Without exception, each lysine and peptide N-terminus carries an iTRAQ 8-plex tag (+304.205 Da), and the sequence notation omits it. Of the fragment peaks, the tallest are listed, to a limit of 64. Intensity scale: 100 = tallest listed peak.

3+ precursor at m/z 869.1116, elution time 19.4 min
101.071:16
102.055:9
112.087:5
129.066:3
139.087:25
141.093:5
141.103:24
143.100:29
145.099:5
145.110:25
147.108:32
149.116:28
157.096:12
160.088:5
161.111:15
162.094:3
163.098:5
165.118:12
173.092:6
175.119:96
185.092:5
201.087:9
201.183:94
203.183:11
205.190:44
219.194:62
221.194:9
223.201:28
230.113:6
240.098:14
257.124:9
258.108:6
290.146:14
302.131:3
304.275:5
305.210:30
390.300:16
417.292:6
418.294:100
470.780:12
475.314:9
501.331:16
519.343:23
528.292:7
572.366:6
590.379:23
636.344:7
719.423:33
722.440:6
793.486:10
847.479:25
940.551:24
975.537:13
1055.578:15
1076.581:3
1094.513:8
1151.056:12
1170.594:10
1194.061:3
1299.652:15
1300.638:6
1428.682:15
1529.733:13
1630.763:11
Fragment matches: immonium Q = 101.071; immonium E = 102.055; immonium R-NH3 = 112.087; TA internal = 173.092; y1 = 175.119; AE internal = 201.087; QT internal = 230.113; EQ-H2O internal = 240.098; QQ internal = 257.124; EQ internal = 258.108; y2 = 290.146; TAE internal = 302.131; cleaved tag = 305.210; a1 = 390.300; b1 = 418.294; y5^2 = 470.780; b2-H2O = 501.331; b2 = 519.343; y6^2 = 528.292; b3-H2O = 572.366; b3 = 590.379; b4 = 719.423; y3 = 722.440; y4 = 793.486; b5 = 847.479; y5 = 940.551; b6 = 975.537; y6 = 1055.578; b7 = 1076.581; y16^2 = 1094.513; y7 = 1170.594; y8 = 1299.652; y9 = 1428.682; y10 = 1529.733; y11 = 1630.763
Suggested sequence: LTAEQQTTEEDDFAKDR
Conf.: 0.99
Other possibilities: none
Chemical formula: C96[13C]14H177N29[15N]2O41; Theoretical neutral mass: 2604.3129 Da; Precursor mass error: +0.0 ppm; Residues whose order the peaks leave open: none

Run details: Source organism: Acanthochromis polyacanthus. Sample details: material: whole brain; time: juvenile, 5 weeks old; extract: protein, tryptic peptides, SCX fractionated; mixed channels: control and elevated CO2 (short-term, long-term, inter-generational) for sensitive and tolerant parental phenotypes. Digest: trypsin. Analysis was carried out on Q Exactive HF.